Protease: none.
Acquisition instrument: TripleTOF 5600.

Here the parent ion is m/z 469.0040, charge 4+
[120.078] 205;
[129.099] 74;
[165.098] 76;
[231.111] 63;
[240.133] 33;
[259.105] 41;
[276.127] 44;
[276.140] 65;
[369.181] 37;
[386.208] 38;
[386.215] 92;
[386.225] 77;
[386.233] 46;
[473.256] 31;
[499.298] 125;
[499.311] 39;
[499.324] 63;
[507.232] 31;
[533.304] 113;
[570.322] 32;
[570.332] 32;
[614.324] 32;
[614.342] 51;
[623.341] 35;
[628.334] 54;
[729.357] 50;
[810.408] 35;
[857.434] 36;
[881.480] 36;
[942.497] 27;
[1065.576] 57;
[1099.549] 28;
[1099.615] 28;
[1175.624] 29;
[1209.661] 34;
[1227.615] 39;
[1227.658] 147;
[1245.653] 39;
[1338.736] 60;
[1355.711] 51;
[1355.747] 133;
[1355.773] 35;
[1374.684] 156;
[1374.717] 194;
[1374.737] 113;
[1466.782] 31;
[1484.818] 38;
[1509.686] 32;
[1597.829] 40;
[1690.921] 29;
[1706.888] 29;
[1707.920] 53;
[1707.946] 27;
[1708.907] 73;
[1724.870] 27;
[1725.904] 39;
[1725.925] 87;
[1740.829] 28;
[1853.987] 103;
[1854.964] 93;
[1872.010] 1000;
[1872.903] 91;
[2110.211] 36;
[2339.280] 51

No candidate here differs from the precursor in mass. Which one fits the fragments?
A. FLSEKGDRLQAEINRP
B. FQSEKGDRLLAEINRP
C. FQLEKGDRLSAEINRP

The answer is FQLEKGDRLSAEINRP, option C.

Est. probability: 0.99
Peak labels:
- 120.078: Imm-F
- 259.105: b2-NH3
- 276.140: b2
- 369.181: y3-NH3
- 386.215: y3
- 499.298: y4
- 533.304: y14^3
- 614.324: y11^2
- 623.341: b11^2
- 628.334: y5
- 881.480: y8-H2O
- 1209.661: y11-H2O
- 1227.658: y11
- 1245.653: b11
- 1338.736: y12-NH3
- 1355.747: y12
- 1374.717: b12
- 1466.782: y13-H2O
- 1484.818: y13
- 1597.829: y14
- 1707.920: y15-H2O
- 1708.907: y15-NH3
- 1725.925: y15